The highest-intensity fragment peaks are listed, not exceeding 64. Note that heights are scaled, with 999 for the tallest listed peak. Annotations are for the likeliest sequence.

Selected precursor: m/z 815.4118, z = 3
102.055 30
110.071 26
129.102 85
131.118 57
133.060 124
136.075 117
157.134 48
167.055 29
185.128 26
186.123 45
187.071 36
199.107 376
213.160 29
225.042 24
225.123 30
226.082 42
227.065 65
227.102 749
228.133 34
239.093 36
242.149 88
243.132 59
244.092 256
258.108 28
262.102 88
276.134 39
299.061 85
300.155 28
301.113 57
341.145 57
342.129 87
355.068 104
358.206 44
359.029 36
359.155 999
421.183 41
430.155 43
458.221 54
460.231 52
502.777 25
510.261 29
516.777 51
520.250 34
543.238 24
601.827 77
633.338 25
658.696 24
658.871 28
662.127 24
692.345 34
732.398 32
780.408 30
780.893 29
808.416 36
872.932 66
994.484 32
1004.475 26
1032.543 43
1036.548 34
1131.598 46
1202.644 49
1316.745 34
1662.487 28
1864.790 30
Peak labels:
- 133.060: y1
- 262.102: y2
- 359.155: y3
- 458.221: y4
- 460.231: b9 2+
- 1032.543: b10
- 516.777: b10 2+
- 1131.598: b11
- 1202.644: b12
- 601.827: b12 2+
- 808.416: b16 2+
- 872.932: b17 2+
- 244.092: y2-H2O
- 341.145: y3-H2O
- 342.129: y3-NH3
- 157.134: internal AI-CO
- 185.128: internal AI
- 186.123: internal GK
- 187.071: internal EG
- 199.107: internal PE-CO
- 213.160: internal VI
- 225.123: internal EI-H2O
- 227.102: internal PE
- 228.133: internal IN
- 243.132: internal EI
- 300.155: internal GEI
- 301.113: internal NEG
- 421.183: internal PAHD
- 430.155: internal NEGE
- 520.250: internal PAHDV
- 102.055: immonium E
- 110.071: immonium H
Top candidate: VDGKPAHDVIVAINEGEIEVPEN
Assignment confidence: 90%
Modified residues: none | Calculated mass: 2443.2231 Da | Mass error: -3.9 ppm | Intensity explained: 73% | Cleavages seen: 10 of 22 | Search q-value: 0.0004 | Protein: L15 (DASC09_050750, A0AAV5QS56) | Location: 143-165 | Neutral mass: 2443.214 Da | Residues the ladder does not order: V1-V9, I13-G16, I18-E19

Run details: Sample origin: Saccharomycopsis capsularis. The study asks whether the tRNA-Leu(CAG) gene retained in Saccharomycopsis yeasts is used in translation, which would give Leu at CUG codons instead of the usual Ser. This dataset holds proteomes of sporulating Saccharomycopsis capsularis strain CBS7262 cells, analysed as fractionated peptides or whole cell lysate, to check the amino acid decoded at CUG sites. Digestion enzyme: trypsin. The spectra come from Q Exactive, and fragmentation was by HCD.